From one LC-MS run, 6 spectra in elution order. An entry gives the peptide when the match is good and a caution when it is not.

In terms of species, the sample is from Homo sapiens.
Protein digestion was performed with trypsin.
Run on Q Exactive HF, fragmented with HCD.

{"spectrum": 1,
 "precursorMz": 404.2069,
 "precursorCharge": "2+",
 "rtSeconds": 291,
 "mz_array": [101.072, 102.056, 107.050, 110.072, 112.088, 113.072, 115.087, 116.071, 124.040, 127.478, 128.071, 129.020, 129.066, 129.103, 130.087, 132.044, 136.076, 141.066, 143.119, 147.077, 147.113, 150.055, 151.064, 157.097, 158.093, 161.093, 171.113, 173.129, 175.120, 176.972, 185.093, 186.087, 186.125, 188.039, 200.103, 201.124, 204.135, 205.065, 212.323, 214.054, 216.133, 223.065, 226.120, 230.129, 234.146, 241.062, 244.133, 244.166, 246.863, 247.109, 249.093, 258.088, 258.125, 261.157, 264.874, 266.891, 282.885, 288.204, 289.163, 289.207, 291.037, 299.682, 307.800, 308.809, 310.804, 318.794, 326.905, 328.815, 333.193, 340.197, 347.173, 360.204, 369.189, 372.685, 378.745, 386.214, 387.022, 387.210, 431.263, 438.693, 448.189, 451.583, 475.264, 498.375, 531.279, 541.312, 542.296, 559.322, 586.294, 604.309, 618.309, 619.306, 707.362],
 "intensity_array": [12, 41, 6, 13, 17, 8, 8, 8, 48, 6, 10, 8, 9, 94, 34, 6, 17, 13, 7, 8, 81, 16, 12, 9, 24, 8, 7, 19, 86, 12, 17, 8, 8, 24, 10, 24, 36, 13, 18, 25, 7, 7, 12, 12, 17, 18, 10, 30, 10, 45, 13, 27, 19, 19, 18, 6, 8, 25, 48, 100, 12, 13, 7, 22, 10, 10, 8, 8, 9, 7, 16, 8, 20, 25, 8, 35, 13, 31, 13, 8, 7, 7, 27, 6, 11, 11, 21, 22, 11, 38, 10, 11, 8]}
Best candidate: TM[Oxidation]QAVNK
ID confidence: high
Next best: none close
Mods: oxidation on M2; Formula: C32H58N10O12S; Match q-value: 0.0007
Fragment annotation: 101.072 (Imm-Q), 129.103 (y1-H2O), 130.087 (y1-NH3), 147.113 (y1), 185.093 (b2-CH4SO), 216.133 (y4++), 244.133 (y2-NH3), 249.093 (b2), 261.157 (y2), 431.263 (y4), 448.189 (b4), 542.296 (y5-NH3), 559.322 (y5)

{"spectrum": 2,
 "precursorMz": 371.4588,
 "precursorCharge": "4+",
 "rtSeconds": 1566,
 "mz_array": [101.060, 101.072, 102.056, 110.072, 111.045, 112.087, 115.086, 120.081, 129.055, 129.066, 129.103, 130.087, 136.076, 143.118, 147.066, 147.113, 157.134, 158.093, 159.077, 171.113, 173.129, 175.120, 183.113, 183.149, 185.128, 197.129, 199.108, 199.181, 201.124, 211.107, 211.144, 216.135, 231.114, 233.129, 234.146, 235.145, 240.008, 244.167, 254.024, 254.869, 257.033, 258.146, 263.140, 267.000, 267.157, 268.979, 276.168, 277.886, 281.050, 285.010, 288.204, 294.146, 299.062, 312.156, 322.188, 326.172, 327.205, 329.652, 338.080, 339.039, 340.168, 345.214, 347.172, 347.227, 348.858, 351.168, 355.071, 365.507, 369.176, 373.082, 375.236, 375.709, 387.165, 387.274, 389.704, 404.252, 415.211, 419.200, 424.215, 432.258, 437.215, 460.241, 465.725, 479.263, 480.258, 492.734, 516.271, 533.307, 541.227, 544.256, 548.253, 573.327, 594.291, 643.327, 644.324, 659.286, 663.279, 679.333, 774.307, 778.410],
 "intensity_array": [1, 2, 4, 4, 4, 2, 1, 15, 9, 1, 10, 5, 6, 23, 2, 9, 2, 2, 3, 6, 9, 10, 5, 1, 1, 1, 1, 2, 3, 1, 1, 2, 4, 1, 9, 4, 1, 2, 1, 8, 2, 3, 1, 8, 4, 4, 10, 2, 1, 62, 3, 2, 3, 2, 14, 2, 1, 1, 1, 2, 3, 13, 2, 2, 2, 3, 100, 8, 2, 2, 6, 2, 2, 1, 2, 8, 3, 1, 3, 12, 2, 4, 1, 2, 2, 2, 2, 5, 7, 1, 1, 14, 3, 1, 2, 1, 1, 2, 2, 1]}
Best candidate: VYAHHAVSTLGISK
ID confidence: high
Next best: none close
Mods: none; Formula: C67H107N19O19; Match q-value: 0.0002
Fragment annotation: 110.072 (Imm-H), 129.103 (y1-H2O), 130.087 (y1-NH3), 136.076 (Imm-Y), 147.113 (y1), 216.135 (y2-H2O), 234.146 (y2), 235.145 (a2), 263.140 (b2), 340.168 (b6++), 347.227 (y3), 389.704 (b7++), 404.252 (y4), 424.215 (b8-H2O++), 679.333 (b6), 778.410 (b7)

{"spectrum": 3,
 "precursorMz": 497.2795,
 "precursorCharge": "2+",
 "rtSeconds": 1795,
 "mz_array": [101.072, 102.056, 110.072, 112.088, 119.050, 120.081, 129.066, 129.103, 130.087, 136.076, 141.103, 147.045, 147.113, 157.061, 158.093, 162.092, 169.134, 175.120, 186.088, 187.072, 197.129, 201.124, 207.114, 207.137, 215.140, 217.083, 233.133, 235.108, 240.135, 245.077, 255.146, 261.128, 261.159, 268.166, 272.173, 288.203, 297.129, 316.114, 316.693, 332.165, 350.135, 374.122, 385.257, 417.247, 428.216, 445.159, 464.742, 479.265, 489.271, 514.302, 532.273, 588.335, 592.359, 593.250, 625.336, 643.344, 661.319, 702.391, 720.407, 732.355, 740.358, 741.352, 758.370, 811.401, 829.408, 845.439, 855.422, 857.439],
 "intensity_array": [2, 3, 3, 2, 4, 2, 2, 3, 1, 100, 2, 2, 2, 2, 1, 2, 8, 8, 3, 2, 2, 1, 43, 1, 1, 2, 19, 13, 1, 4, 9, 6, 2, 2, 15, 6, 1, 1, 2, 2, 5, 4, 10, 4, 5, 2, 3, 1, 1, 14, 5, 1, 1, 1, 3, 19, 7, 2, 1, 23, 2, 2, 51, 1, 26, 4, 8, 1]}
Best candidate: RPEPEPLR
ID confidence: high
Next best: none close
Mods: none; Formula: C43H72N14O13; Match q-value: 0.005
Fragment annotation: 102.056 (Imm-E), 112.088 (Imm-R-NH3), 158.093 (y1-NH3), 175.120 (y1), 288.203 (y2), 385.257 (y3), 514.302 (y4)
Apparently also in the isolation window: M[Oxidation]LAEDELR/2 at m/z 496.74, with 261.128 (b2), 332.165 (b3), 417.247 (y3), 532.273 (y4), 661.319 (y5), 732.355 (y6), 845.439 (y7)

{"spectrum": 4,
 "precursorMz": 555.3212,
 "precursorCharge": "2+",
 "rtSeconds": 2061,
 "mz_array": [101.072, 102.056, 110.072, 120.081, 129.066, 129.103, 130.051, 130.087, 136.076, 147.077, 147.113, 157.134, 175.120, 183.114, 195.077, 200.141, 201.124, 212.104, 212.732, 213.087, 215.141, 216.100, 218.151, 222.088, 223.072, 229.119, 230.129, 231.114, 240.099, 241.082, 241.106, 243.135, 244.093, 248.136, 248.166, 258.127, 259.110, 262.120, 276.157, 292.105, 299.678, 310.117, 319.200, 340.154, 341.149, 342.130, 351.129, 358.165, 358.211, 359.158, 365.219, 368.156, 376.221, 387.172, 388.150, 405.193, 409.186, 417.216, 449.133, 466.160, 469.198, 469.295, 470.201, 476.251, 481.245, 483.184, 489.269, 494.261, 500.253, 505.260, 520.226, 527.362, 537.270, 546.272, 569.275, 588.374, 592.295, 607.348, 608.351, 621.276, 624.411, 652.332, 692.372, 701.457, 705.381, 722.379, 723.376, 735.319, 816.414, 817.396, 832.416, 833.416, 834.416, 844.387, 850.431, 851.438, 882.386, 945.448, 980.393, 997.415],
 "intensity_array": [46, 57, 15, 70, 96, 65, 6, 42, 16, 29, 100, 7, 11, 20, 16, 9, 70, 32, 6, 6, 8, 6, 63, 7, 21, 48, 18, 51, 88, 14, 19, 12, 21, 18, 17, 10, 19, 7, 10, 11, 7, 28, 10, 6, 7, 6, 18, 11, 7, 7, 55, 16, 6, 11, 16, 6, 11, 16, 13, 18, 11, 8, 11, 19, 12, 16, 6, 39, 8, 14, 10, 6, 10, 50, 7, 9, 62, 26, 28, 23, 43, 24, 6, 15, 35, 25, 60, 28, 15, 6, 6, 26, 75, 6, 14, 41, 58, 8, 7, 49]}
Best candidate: GDHVIGIVTAK
ID confidence: very high
Next best: none close
Mods: none; Formula: C49H84N14O15; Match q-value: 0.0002
Fragment annotation: 110.072 (Imm-H), 129.103 (y1-H2O), 130.087 (y1-NH3), 147.113 (y1), 200.141 (y2-H2O), 201.124 (y2-NH3), 218.151 (y2), 292.105 (b3-H2O), 310.117 (b3), 319.200 (y3), 409.186 (b4), 469.295 (y9++), 588.374 (y6), 692.372 (b7), 701.457 (y7)

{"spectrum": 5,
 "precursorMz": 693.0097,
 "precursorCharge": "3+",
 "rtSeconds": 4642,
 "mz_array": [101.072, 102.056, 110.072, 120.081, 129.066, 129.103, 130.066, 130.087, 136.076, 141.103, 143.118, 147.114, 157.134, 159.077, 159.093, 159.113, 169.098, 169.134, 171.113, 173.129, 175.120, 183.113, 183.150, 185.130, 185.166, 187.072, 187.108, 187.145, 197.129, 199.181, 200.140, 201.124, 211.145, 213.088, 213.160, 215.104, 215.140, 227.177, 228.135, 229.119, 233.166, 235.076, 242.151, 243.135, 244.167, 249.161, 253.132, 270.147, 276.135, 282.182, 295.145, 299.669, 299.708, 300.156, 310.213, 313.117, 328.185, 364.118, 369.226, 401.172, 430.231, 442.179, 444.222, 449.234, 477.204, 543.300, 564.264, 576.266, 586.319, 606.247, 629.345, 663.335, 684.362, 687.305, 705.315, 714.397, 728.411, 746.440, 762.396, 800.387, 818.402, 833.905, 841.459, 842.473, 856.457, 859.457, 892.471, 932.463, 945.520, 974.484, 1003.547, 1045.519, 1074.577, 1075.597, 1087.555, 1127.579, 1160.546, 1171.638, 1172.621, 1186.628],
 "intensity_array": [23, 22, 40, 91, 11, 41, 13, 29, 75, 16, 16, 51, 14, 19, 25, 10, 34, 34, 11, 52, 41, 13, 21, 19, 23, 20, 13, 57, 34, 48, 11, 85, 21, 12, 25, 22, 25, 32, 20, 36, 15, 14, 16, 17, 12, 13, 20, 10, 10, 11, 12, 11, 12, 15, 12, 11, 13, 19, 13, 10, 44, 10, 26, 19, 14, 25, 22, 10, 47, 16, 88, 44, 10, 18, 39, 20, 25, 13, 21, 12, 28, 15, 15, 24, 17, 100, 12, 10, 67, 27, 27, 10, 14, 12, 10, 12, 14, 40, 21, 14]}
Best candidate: SM[Oxidation]EIEVLVDADPVVDSSQK
ID confidence: very high
Next best: none close
Mods: oxidation on M2; Formula: C87H145N21O35S; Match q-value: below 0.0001
Fragment annotation: 101.072 (Imm-Q), 102.056 (Imm-E), 129.103 (y1-H2O), 130.087 (y1-NH3), 147.114 (y1), 235.076 (b2), 364.118 (b3), 401.172 (internal VDAD), 430.231 (y8++), 449.234 (y4), 477.204 (b4), 564.264 (y5), 606.247 (b5), 663.335 (y6), 687.305 (b6-H2O), 705.315 (b6), 762.396 (y7), 800.387 (b7-H2O), 818.402 (b7), 859.457 (y8), 974.484 (y9), 1045.519 (y10), 1160.546 (y11)
Apparently also in the isolation window: TLPAFQVPYPPR/2 at m/z 693.39, with 175.120 (y1), 215.140 (b2), 369.226 (y3), 629.345 (y5), 728.411 (y6), 1003.547 (y8), 1074.577 (y9), 1171.638 (y10)

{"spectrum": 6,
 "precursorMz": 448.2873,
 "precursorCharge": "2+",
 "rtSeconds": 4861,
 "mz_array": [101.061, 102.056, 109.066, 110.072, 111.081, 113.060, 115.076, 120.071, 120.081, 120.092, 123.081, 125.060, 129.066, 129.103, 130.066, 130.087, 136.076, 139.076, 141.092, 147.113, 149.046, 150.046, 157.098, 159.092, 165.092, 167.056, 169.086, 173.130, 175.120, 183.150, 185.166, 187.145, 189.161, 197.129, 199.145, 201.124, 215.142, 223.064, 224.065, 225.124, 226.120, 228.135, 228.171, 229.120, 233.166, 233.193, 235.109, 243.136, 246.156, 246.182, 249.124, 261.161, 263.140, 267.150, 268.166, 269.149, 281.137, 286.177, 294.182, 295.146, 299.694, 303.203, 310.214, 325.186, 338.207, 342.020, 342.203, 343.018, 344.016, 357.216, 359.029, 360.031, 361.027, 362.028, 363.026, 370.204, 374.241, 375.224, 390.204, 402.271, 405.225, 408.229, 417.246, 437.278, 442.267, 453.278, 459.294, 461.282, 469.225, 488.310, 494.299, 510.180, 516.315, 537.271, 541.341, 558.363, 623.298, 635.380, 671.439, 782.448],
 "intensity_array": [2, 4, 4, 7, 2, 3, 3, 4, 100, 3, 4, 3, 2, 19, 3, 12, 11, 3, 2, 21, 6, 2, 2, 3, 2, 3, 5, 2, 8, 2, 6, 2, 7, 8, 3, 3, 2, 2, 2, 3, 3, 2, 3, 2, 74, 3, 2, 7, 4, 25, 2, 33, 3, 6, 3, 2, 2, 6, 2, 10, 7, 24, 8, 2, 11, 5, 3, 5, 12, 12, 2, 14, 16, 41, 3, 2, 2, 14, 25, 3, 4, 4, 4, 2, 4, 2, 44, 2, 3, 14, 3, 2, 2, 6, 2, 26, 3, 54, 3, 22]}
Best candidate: [Gln->pyro-Glu]-QILLAQVK
ID confidence: low
Next best: [Gln->pyro-Glu]-QILLAVQK [very low]
Two adjacent residues could be the other way round.
Fragment annotation (best match): 129.103 (y1-H2O), 130.087 (y1-NH3), 147.113 (y1), 197.129 (a2), 225.124 (b2), 228.171 (y2-H2O), 246.182 (y2), 310.214 (a3), 338.207 (b3), 357.216 (y3-NH3), 374.241 (y3), 541.341 (y5-NH3), 558.363 (y5)
Apparently also in the isolation window: LFFLDLK/2 at m/z 448.27, with 261.161 (b2), 375.224 (y3), 408.229 (b3), 488.310 (y4), 635.380 (y5), 782.448 (y6)